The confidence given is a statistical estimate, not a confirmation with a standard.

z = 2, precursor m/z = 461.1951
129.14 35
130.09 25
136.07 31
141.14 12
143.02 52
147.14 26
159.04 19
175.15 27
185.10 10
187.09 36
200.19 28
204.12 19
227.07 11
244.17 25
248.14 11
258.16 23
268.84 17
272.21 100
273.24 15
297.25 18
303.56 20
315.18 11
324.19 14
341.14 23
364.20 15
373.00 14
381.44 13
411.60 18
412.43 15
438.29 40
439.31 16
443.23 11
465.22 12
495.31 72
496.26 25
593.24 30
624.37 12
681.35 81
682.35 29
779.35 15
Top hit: AAGEGPS[Phospho]PR
Confidence: high, 99%
Runners-up: none close
Theoretical neutral mass: 920.3753 Da; Bond coverage: 6 of 8; Protein match: Biotin--protein ligase (Hlcs, Q920N2); Location: 67-75; Organism: Mus musculus; Neutral mass: 920.376 Da; Order taken from the database: P6-S7
Fragment assignments:
y_2	272.21
y_7-H3PO4	681.35
y_5-H3PO4	495.31
b_2	143.02
y_4-H3PO4	438.29
y_5	593.24
y_7-H3PO4 isotope	682.35
b_3	200.19
y_1	175.15
y_5-H3PO4 isotope	496.26
y_3-H3PO4 or y_7-H3PO4++	341.14
y_5++	297.25
y_4++	268.84
y_7	779.35
y_6-H3PO4	624.37
b_6-H2O	465.22
y_5-H3PO4++	248.14

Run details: The origin of the sample is Mus musculus. The mass spectrometer used for acquisition was Orbitrap Fusion Lumos. The fragment scans are low resolution (about ±0.5 m/z).